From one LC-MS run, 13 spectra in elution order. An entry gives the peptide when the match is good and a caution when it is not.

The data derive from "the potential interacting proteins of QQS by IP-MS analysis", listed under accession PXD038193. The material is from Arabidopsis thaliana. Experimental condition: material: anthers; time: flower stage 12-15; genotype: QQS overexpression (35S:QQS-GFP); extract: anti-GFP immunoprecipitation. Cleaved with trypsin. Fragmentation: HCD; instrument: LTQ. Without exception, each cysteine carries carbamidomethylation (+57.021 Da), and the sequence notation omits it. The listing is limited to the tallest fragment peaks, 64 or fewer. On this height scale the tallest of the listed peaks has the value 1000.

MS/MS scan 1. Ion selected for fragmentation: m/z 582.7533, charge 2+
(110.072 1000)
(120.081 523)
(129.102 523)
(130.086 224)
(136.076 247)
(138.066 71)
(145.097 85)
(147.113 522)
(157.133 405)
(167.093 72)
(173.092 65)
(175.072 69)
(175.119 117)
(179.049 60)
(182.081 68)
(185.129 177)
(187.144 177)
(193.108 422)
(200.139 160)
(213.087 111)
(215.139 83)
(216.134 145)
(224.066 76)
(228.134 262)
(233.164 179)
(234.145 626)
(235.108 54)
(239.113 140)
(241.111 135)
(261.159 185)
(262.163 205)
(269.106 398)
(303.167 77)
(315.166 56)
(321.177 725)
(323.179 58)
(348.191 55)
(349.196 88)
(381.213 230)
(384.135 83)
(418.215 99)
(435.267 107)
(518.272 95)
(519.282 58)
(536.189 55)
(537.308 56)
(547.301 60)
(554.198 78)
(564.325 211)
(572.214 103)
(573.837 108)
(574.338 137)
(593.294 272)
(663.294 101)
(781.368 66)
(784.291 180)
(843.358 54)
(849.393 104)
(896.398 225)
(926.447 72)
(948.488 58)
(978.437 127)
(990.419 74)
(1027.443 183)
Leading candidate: HMDSTPDFSK (high)
PTMs: none
Error: +0.3 ppm
Order not shown by the fragments: S4-T5, P6-D7
Peak annotations: 110.072 = H immonium, 234.145 = y_2+, 120.081 = F immonium, 129.102 = y_1-H2O+, 147.113 = y_1+, 269.106 = b_2+, 593.294 = y_5+, 381.213 = y_3+, 896.398 = y_8+, 130.086 = y_1-NH3+, 1027.443 = y_9+, 784.291 = b_7+, 216.134 = y_2-H2O+, 241.111 = a_2+, 213.087 = int(PD), 572.214 = b_5+, 384.135 = b_3+, 554.198 = b_5-H2O+, 781.368 = y_7+, 235.108 = int(FS)

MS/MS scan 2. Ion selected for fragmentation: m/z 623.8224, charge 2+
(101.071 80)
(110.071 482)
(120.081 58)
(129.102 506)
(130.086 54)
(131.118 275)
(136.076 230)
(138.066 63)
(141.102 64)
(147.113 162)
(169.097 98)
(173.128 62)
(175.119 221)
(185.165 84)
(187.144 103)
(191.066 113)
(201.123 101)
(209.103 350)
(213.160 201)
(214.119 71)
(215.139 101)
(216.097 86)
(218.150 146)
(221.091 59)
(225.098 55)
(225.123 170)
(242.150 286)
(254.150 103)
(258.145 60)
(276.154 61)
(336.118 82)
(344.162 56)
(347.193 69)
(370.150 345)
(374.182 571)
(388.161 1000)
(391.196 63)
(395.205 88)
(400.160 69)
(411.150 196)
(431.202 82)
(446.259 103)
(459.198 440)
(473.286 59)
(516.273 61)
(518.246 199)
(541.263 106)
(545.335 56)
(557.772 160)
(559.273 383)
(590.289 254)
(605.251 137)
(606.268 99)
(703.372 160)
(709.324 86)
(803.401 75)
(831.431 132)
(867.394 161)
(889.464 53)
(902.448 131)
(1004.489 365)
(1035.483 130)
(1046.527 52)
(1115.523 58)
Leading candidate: LSSQQIAQSER (fairly high)
PTMs: none
Error: -0.9 ppm
Order not shown by the fragments: L1-S2, S3-Q4, A7-Q8, S9-E10
Peak annotations: 590.289 = y_5+, 175.119 = y_1+, 703.372 = y_6+, 831.431 = y_7+, 201.123 = b_2+, 101.071 = Q immonium, 391.196 = y_3+, 173.128 = a_2+, 1046.527 = y_9+

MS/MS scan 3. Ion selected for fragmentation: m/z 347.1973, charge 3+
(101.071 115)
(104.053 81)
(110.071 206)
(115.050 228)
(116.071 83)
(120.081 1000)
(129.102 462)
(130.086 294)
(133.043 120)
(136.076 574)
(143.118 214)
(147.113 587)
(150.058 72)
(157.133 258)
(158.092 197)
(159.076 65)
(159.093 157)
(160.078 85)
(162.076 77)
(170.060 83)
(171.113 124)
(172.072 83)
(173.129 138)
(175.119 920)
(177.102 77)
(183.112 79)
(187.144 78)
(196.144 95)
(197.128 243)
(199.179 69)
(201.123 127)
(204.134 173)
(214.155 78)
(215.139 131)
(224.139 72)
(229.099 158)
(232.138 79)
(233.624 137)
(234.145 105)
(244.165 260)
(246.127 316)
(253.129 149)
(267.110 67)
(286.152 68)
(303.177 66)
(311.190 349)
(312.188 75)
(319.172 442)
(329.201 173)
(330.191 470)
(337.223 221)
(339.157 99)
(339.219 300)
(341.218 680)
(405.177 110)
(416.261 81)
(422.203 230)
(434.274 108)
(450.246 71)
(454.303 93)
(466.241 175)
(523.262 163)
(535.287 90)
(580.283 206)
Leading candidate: AILEHEISK (medium)
Peak annotations: 147.113 = y_1+, 129.102 = y_1-H2O+, 130.086 = y_1-NH3+, 157.133 = a_2+, 110.071 = H immonium, 234.145 = y_2+

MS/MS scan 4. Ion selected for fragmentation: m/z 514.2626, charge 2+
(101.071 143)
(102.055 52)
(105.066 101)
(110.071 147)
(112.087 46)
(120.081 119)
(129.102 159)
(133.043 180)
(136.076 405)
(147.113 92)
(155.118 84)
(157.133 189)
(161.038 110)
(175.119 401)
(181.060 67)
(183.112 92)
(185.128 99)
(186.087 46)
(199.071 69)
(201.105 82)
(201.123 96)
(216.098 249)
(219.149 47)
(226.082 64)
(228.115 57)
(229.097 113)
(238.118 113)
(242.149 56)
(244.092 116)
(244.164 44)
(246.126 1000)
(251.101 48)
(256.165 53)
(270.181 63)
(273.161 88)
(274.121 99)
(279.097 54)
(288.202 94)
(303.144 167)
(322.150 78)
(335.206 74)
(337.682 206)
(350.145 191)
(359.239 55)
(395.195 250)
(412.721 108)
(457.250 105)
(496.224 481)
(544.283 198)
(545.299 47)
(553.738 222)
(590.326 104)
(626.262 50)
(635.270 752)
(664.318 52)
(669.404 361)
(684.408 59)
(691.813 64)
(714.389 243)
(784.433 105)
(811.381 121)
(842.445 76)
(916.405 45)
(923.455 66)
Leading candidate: NEDPNVLAR (fairly high)
PTMs: none
Error: +1.2 ppm
Order not shown by the fragments: N1-E2, P4-V6, L7-A8
Peak annotations: 175.119 = y_1+, 669.404 = y_6+, 216.098 = a_2+, 244.092 = b_2+, 784.433 = y_7+, 335.206 = y_6++, 226.082 = b_2-H2O+, 359.239 = y_3+, 102.055 = E immonium, 112.087 = R-NH3 immonium
Likely interfering peptide: ALQGISGPQR (2+), giving 185.128 = b_2+, 457.250 = y_4+, 544.283 = y_5+, 714.389 = y_7+, 842.445 = y_8+

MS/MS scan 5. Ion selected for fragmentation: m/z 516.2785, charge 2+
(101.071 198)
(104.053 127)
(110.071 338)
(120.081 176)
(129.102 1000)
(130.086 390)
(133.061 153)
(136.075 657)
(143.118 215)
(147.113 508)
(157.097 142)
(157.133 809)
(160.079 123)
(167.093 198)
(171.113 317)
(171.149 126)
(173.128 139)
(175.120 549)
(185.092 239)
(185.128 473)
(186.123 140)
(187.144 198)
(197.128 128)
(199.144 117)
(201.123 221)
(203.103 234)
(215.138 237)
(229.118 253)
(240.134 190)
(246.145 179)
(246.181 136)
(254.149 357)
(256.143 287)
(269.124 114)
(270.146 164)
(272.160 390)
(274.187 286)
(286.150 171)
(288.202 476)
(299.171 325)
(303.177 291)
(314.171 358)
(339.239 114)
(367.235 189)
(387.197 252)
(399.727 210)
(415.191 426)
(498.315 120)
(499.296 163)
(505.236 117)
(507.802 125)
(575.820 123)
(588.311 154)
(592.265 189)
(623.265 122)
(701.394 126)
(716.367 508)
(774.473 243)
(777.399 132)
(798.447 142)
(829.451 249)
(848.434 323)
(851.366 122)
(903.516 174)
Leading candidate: TTIGAGLDQR (fairly high)
PTMs: none
Error: +1.7 ppm
Order not shown by the fragments: G4-A5, G6-D8
Peak annotations: 175.120 = y_1+, 716.367 = y_7+, 303.177 = y_2+, 829.451 = y_8+, 185.092 = b_2-H2O+, 203.103 = b_2+, 101.071 = Q immonium, 286.150 = y_2-NH3+, 588.311 = y_5+

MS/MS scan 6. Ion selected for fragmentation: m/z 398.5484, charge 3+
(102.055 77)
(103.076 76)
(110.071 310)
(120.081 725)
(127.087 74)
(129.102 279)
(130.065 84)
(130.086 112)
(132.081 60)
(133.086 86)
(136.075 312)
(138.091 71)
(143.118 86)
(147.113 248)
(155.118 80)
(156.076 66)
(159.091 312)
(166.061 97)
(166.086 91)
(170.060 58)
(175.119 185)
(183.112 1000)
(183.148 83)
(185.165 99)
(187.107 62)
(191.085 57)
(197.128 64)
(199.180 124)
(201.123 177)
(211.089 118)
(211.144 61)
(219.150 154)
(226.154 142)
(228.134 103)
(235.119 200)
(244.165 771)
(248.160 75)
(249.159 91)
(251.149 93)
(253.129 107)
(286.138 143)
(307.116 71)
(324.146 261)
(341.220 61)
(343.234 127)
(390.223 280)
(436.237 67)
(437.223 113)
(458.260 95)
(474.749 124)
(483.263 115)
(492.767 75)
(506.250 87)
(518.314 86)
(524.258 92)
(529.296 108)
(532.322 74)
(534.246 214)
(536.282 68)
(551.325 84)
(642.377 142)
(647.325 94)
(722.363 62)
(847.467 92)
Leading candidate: EVWHLADVPK (high)
PTMs: none
Error: -0.6 ppm
Order not shown by the fragments: E1-V2
Peak annotations: 244.165 = y_2+, 159.091 = W immonium, 110.071 = H immonium, 390.223 = y_7++, 129.102 = y_1-H2O+, 147.113 = y_1+, 534.246 = b_4-H2O+, 201.123 = a_2+, 286.138 = int(ADV), 642.377 = y_6+, 226.154 = y_2-H2O+, 343.234 = y_3+, 474.749 = y_8-NH3++, 483.263 = y_8++, 130.086 = y_1-NH3+, 529.296 = y_5+, 458.260 = y_4+, 647.325 = b_5-H2O+, 102.055 = a_1+

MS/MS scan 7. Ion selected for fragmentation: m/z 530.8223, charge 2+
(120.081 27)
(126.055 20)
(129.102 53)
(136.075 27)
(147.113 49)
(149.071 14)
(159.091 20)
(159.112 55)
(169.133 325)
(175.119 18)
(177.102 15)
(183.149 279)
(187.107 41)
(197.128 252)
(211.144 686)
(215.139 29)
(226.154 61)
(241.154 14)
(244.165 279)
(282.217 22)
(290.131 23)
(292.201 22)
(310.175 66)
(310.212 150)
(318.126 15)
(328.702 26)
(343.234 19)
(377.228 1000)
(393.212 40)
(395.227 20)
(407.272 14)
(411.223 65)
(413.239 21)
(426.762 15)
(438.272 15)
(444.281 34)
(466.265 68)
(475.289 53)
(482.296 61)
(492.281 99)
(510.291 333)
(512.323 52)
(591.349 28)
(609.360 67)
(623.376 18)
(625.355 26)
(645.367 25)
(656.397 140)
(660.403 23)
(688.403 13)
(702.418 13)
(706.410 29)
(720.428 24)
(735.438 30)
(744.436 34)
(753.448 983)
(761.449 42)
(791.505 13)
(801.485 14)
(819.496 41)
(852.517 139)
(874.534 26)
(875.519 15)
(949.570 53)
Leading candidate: SVITTTGLLR (fairly high)
PTMs: none
Error: +1.2 ppm
Protein: L-ascorbate oxidase pectinesterase-like protein pollen-specific protein-like (SKS11, Q9LJF2)
Order not shown by the fragments: S1-V2, T5-L9
Peak annotations: 159.112 = a_2+, 761.449 = y_7+, 187.107 = b_2+, 874.534 = y_8+, 660.403 = y_6+, 175.119 = y_1+

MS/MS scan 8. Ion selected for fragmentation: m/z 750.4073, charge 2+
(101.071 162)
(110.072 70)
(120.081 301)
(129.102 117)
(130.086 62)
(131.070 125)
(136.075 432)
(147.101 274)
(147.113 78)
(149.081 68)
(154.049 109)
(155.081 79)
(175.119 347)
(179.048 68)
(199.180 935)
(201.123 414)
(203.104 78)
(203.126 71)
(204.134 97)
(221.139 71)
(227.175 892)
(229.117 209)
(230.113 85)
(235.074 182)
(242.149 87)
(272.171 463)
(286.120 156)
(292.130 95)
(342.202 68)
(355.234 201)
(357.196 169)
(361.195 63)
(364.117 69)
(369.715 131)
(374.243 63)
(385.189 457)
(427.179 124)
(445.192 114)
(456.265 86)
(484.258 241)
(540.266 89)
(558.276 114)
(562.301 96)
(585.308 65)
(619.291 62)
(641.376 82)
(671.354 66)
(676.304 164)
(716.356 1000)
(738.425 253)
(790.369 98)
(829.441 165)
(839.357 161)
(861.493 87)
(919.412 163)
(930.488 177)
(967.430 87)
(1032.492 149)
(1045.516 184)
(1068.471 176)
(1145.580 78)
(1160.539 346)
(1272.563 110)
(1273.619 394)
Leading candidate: ILQLLESDDANIR (high)
PTMs: none
Error: +0.6 ppm
Order not shown by the fragments: S7-I12
Peak annotations: 199.180 = a_2+, 227.175 = b_2+, 175.119 = y_1+, 355.234 = b_3+, 919.412 = y_8+, 101.071 = Q immonium, 1032.492 = y_9+, 445.192 = int(LESD), 790.369 = y_7+, 1145.580 = y_10+

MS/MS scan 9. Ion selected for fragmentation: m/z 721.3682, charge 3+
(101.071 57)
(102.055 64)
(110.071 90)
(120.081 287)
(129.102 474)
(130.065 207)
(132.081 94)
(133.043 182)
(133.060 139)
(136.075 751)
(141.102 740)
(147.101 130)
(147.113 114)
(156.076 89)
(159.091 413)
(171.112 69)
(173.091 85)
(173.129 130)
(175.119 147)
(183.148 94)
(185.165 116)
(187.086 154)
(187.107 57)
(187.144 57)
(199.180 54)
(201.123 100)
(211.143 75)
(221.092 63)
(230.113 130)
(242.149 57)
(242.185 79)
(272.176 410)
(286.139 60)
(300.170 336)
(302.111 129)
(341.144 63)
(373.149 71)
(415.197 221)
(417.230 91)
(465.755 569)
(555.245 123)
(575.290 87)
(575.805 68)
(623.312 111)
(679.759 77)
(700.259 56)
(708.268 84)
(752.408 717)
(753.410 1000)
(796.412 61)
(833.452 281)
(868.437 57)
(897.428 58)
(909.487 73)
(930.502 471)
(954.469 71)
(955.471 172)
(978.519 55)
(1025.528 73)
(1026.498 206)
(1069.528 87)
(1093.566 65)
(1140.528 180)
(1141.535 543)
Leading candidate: LKPENVDICYPPIFQSGGK (fairly high)
PTMs: only the fixed ones
Error: -2.3 ppm
Order not shown by the fragments: L1-K2, P3-D7, P12-I13, F14-G18
Peak annotations: 136.075 = Y immonium, 465.755 = y_9++, 129.102 = y_1-H2O+, 930.502 = y_9+, 120.081 = F immonium, 833.452 = y_8+, 133.043 = C(cam) immonium, 230.113 = y_5-NH3++, 147.113 = y_1+, 623.312 = y_6+, 417.230 = y_8++, 1069.528 = b_9+, 242.185 = b_2+, 909.487 = b_8+, 1093.566 = y_10+, 102.055 = E immonium, 341.144 = int(PEN), 796.412 = b_7+, 101.071 = Q immonium, 187.107 = y_2-NH3+
Likely interfering peptide: IWDASDPGYFLR (2+), giving 175.119 = y_1+, 300.170 = b_2+, 415.197 = b_3+, 752.408 = y_6+, 954.469 = y_8+, 1140.528 = y_10+

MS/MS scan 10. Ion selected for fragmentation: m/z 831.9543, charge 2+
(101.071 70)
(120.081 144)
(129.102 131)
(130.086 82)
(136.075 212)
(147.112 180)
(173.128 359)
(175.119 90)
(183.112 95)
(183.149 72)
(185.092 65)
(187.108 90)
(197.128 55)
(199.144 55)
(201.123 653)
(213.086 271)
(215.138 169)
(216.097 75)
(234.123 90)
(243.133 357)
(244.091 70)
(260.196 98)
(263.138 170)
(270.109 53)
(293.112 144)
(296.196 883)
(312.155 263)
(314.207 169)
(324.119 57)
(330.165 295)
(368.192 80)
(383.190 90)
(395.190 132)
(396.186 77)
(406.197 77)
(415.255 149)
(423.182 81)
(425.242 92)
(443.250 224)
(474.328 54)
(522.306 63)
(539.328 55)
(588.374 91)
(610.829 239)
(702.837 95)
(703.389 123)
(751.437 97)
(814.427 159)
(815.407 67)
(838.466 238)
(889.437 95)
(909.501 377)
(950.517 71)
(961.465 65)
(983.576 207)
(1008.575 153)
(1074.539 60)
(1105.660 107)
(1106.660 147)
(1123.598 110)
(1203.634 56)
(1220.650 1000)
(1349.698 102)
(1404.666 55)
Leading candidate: LSIEPDVASYNTLIK (high)
PTMs: none
Error: +3.9 ppm
Order not shown by the fragments: L1-S2, T12-L13
Peak annotations: 1220.650 = y_11+, 296.196 = b_3-H2O+, 201.123 = b_2+, 909.501 = y_8+, 173.128 = a_2+, 243.133 = int(IE), 330.165 = int(SIE), 213.086 = int(PD), 312.155 = int(PDV), 610.829 = y_11++, 838.466 = y_7+, 443.250 = b_4+, 136.075 = Y immonium, 147.112 = y_1+, 215.138 = int(TL), 314.207 = b_3+, 1008.575 = y_9+, 415.255 = a_4+, 129.102 = y_1-H2O+, 1123.598 = y_10+, 1349.698 = y_12+, 260.196 = y_2+, 751.437 = y_6+, 183.112 = b_2-H2O+, 425.242 = b_4-H2O+, 588.374 = y_5+, 383.190 = int(PDVA), 130.086 = y_1-NH3+, 216.097 = int(NT), 185.092 = int(PD-CO), 1203.634 = y_11-NH3+, 197.128 = int(TL-H2O), 474.328 = y_4+

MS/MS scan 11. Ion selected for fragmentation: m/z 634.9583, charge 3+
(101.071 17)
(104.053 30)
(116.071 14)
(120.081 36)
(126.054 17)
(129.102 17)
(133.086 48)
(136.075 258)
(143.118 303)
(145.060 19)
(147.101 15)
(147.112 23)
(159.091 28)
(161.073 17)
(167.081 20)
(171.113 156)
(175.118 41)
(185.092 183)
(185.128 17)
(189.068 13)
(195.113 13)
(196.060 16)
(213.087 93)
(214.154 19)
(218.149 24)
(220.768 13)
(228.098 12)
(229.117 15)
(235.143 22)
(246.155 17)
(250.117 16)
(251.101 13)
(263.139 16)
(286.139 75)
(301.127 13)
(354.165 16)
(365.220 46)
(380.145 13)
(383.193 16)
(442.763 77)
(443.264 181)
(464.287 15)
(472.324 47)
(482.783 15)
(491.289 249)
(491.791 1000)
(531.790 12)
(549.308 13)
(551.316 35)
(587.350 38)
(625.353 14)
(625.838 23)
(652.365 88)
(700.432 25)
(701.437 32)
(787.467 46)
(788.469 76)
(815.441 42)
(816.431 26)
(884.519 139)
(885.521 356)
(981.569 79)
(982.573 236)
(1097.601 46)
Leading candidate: GSTDYVGMNYYTSVFAK (fairly high)
PTMs: none
Error: +1.3 ppm
Order not shown by the fragments: G1-S2, T3-Y11
Peak annotations: 136.075 = Y immonium, 652.365 = y_6+, 365.220 = y_3+, 120.081 = F immonium, 551.316 = y_5+, 104.053 = M immonium, 218.149 = y_2+, 147.112 = y_1+, 145.060 = b_2+, 129.102 = y_1-H2O+, 464.287 = y_4+, 228.098 = b_3-H2O+
Likely interfering peptide: GIDPPSLDLLAR (2+), giving 171.113 = b_2+, 175.118 = y_1+, 246.155 = y_2+, 286.139 = b_3+, 383.193 = b_4+, 472.324 = y_4+, 587.350 = y_5+, 700.432 = y_6+, 787.467 = y_7+, 884.519 = y_8+, 981.569 = y_9+

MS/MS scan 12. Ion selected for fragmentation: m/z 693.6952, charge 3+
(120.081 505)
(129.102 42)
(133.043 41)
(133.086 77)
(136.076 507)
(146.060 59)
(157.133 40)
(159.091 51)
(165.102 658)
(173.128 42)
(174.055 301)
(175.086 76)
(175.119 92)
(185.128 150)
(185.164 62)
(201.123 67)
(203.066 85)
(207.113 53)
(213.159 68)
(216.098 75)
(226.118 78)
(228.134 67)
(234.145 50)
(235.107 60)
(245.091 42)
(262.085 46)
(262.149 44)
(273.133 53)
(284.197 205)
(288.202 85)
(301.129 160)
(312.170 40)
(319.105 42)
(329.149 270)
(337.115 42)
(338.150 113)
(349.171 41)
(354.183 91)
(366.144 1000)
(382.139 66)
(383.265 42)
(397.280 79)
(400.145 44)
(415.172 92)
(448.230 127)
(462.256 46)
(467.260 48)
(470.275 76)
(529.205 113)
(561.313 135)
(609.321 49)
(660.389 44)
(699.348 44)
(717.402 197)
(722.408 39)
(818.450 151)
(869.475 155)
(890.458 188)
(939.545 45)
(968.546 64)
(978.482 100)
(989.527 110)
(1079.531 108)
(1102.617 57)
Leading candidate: LSYPQQIAVTCTGVIWSR (high)
PTMs: only the fixed ones
Error: +0.9 ppm
Protein: Mitochondrial pyruvate carrier 4 (MPC4, O49636)
Order not shown by the fragments: L1-S2, Y3-V9, G13-V14
Peak annotations: 136.076 = Y immonium, 717.402 = y_6+, 818.450 = y_7+, 561.313 = y_4+, 448.230 = y_3+, 1079.531 = y_9+, 978.482 = y_8+, 175.119 = y_1+, 201.123 = b_2+, 159.091 = W immonium, 467.260 = int(PQQI), 699.348 = b_6-H2O+, 262.149 = y_2+, 173.128 = a_2+, 319.105 = int(CTG), 133.043 = C(cam) immonium
Likely interfering peptide: IAVLVGTITDDLR (2+), giving 185.128 = b_2+, 284.197 = b_3+, 288.202 = y_2+, 397.280 = b_4+, 890.458 = y_8+, 989.527 = y_9+

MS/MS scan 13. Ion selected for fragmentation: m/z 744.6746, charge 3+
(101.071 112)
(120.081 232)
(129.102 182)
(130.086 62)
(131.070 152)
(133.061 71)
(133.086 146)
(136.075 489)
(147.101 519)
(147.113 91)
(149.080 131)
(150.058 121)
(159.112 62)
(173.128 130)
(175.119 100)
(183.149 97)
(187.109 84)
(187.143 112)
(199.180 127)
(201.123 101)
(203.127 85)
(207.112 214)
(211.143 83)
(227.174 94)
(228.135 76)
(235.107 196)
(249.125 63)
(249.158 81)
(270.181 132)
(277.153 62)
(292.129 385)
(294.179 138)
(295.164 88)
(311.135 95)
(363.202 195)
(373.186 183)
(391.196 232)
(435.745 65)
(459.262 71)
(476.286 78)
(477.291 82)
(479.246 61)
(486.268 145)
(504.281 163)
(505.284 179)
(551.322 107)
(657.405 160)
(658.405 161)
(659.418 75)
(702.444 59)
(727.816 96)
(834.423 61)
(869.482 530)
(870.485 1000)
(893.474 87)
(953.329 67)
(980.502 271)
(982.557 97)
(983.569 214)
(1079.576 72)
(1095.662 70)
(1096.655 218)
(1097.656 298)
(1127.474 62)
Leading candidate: EAQDCFSDVTVSDNLSAVFK (fairly high)
PTMs: only the fixed ones
Error: -1.5 ppm
Order not shown by the fragments: E1-D8, V9-T10, D13-L15, S16-V18
Peak annotations: 980.502 = y_9+, 120.081 = F immonium, 129.102 = y_1-H2O+, 294.179 = y_2+, 101.071 = Q immonium, 551.322 = y_5+, 311.135 = b_3-H2O+, 147.113 = y_1+, 893.474 = y_8+, 1079.576 = y_10+, 953.329 = b_8+, 277.153 = y_2-NH3+, 130.086 = y_1-NH3+